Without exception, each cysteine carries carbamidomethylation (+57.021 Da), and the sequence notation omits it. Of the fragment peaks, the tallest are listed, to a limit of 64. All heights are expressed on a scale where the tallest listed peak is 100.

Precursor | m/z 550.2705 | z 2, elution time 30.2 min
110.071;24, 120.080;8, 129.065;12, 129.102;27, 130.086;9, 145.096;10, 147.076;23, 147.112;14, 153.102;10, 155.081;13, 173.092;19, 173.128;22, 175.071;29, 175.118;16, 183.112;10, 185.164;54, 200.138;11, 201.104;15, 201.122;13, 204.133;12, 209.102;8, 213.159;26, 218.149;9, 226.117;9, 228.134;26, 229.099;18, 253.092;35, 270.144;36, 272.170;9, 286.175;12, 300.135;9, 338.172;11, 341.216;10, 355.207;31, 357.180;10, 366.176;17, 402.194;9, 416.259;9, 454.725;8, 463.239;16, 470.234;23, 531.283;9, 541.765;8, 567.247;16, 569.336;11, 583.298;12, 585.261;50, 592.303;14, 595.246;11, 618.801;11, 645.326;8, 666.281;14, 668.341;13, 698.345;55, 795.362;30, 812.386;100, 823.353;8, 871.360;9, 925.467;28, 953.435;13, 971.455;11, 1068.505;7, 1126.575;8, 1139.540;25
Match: SSLNLDDHAK, near certain
Modified residues: none
Chemical formula: C45H74N14O18
Matched intensity: 56%
Cleavages seen: 8 of 9
From protein: Small ribosomal subunit protein mS35 (MRPS35, P82673)
Residues: 178-187
Protein's organism: Homo sapiens
Precursor neutral mass: 1098.526 Da
Stretches of unproven order: none
Assigned peaks:
110.071  imm. H
129.102  y1-H2O
130.086  y1-NH3
147.076  a2
147.112  y1
175.071  b2
200.138  y2-H2O
201.122  y2-NH3
209.102  internal HA
218.149  y2
228.134  internal LN
253.092  internal DH
270.144  b3-H2O
341.216  internal LNL
355.207  y3
402.194  b4
454.725  y8-NH3 2+
463.239  y8 2+
470.234  y4
567.247  y5-H2O
585.261  y5
698.345  y6
795.362  y7-NH3
812.386  y7
925.467  y8
953.435  b9

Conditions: Species: Homo sapiens. Spectra were acquired by HCD fragmentation.